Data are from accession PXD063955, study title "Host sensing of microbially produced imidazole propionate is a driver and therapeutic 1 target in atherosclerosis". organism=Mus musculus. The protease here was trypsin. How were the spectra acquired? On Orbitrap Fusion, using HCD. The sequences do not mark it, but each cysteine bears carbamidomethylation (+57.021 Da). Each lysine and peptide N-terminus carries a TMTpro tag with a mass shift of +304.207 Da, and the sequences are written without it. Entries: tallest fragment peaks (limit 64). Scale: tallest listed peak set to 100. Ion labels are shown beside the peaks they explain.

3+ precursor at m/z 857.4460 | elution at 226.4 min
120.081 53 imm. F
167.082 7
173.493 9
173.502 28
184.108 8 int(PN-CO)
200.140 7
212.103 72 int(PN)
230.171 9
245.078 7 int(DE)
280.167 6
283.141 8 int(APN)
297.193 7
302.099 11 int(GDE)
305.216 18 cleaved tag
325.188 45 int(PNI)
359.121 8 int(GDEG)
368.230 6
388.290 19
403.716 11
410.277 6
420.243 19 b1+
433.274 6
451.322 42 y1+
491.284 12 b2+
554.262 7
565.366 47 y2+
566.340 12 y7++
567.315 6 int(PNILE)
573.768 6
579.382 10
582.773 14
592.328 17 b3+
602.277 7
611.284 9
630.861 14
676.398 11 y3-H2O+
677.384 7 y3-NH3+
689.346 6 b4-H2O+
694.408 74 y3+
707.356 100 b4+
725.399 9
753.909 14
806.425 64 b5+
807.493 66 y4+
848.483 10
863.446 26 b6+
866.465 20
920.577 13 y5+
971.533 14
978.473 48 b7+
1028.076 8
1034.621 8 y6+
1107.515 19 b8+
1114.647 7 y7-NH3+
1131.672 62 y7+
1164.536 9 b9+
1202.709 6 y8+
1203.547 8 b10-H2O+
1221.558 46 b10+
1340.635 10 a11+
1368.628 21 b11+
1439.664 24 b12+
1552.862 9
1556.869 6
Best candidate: DATN[Deamidated]VGDEGGFAPNILENK (almost certain)
Mods: deamidation on N4 | Calculated monoisotopic mass: 2569.3157 Da | Protein: Alpha-enolase (Eno1, P17182) | Neutral mass: 2569.316 Da